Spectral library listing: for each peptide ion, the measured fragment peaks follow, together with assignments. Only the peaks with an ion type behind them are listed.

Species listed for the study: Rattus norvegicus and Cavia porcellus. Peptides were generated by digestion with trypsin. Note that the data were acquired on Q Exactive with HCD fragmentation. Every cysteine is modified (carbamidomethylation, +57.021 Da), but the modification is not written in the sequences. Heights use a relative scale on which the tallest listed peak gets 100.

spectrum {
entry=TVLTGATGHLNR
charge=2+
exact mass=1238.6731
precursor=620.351
m/z,I(rel),Ion
86.097,49.9,L/I immonium
87.056,11.1,N immonium
101.072,16.4,int(GA-CO)
110.072,32.6,H immonium
129.067,5.3,int(GA)
159.078,6.3,int(TG)
173.130,100.0,a2+
175.120,34.4,y1+
187.146,7.8,int(LT-CO)
197.130,5.6,int(LT-H2O)
201.125,56.4,b2+
212.105,7.3,int(TGA-H2O)
215.140,9.6,int(LT)
230.115,5.6,int(TGA)
289.164,5.4,y2+
413.223,5.3,y8++
539.308,6.0,y4+
596.331,10.7,y5+
697.379,10.6,y6+
768.417,5.7,y7+
825.439,20.8,y8+
926.488,17.8,y9+
1039.575,8.7,y10+
}
ID confidence: very high, 99%